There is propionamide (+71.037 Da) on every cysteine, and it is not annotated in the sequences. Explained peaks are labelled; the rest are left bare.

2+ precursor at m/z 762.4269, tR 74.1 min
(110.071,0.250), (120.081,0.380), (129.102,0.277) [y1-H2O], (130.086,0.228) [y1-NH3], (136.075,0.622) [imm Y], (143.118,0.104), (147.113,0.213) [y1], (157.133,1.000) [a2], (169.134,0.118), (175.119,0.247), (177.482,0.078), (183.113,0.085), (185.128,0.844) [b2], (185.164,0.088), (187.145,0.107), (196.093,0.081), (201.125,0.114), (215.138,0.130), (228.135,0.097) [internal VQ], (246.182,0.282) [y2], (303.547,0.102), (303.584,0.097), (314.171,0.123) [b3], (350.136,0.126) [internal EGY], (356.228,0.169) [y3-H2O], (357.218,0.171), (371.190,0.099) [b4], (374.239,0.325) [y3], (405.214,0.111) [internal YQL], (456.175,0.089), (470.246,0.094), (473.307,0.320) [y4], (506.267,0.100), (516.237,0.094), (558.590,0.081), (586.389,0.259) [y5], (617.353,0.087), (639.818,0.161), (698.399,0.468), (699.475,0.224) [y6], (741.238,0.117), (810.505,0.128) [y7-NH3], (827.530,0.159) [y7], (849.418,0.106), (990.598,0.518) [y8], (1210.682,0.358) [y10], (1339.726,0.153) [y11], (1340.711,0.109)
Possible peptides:
* ALEGYYQLLVQVK (99%)
PTMs: none
Chemical formula: C72H114N16O20
Calculated mass: 1522.8395 Da
Mass error: -0.2 ppm
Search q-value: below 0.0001
Taxon: Bos taurus
Observed mass: 1522.839 Da
Order not shown by the fragments: A1-L2

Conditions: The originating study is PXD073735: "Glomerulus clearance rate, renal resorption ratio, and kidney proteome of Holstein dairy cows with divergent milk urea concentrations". Taxonomy: Bos taurus. Sample conditions: strain: German Holstein; material: kidney cortex and medulla; medium: total mixed ration, 15% crude protein. Proteins were digested with trypsin. Note that the instrument was Q Exactive HF.